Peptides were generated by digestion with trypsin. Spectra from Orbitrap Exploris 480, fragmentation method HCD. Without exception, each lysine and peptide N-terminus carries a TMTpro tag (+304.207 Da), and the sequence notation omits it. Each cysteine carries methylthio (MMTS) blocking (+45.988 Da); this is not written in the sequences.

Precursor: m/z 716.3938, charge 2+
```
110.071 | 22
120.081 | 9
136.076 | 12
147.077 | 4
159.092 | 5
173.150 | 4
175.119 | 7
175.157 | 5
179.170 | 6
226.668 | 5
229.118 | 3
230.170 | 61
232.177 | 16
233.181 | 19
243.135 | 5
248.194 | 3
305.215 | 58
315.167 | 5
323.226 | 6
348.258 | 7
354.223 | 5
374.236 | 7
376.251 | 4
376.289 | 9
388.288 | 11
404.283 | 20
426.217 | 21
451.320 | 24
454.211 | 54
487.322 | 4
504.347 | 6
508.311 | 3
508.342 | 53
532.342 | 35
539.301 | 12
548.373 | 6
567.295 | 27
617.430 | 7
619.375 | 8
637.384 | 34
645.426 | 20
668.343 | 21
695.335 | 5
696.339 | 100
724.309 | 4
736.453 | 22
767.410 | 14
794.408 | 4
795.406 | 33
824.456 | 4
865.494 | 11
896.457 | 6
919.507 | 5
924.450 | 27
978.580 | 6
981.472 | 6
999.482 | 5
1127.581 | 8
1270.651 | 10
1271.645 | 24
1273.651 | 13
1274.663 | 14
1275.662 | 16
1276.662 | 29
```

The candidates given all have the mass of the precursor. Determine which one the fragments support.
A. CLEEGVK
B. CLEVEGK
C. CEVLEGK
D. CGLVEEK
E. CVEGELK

B

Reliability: 99%
Fragment matches: {"229.118": "internal EV", "243.135": "internal LE", "305.215": "whole tag", "426.217": "a1", "451.320": "y1", "454.211": "b1", "508.342": "y2", "539.301": "a2", "567.295": "b2", "619.375": "y3-H2O", "637.384": "y3", "668.343": "a3", "696.339": "b3", "736.453": "y4", "767.410": "a4", "795.406": "b4", "865.494": "y5", "896.457": "a5", "924.450": "b5", "978.580": "y6", "981.472": "b6"}